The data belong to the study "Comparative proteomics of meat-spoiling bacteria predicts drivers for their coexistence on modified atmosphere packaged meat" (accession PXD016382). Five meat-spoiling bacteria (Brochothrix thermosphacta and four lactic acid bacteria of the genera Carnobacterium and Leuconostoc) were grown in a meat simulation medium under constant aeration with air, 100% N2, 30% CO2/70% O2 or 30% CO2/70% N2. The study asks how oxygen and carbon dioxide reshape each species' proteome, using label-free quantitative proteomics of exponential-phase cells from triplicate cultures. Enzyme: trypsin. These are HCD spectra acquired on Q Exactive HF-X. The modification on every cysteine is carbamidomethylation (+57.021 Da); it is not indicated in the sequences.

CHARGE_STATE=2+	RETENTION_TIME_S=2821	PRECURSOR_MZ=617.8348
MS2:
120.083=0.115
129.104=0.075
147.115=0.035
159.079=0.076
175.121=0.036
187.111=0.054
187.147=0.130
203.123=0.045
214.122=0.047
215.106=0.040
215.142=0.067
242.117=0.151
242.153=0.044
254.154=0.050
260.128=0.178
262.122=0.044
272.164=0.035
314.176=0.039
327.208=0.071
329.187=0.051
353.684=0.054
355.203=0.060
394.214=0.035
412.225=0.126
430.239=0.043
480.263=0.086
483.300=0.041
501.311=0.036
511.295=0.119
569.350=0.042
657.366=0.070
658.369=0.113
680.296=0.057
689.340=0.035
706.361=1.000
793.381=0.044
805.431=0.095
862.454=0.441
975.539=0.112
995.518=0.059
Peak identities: y6 706.361, y8 862.454, b3 260.128, b3-H2O 242.117, internal-TL-CO 187.147, b5-H2O 412.225, b6-H2O 511.295, imm. F 120.083, y9 975.539, y7 805.431, y4 480.263, b2 159.079, internal-TL 215.142, b4-H2O 355.203, y6++ 353.684, internal-GTLG 329.187, internal-GVP 254.154, b5 430.239, y1 175.121, y6-NH3 689.340, internal-GTL 272.164, y7-H2O++ 394.214
Proposed peptide: TGTLGVPEFGTR (confidence 0.99)
Mods: none | Monoisotopic mass: 1233.6354 Da | Precursor mass error: +15.9 ppm | Share of listed intensity explained: 76% | Backbone bonds with an ion: 7 of 11 | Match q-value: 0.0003 | Protein: DNA polymerase III PolC-type (polC, A0A1D2JQL0) | Measured neutral mass: 1233.655 Da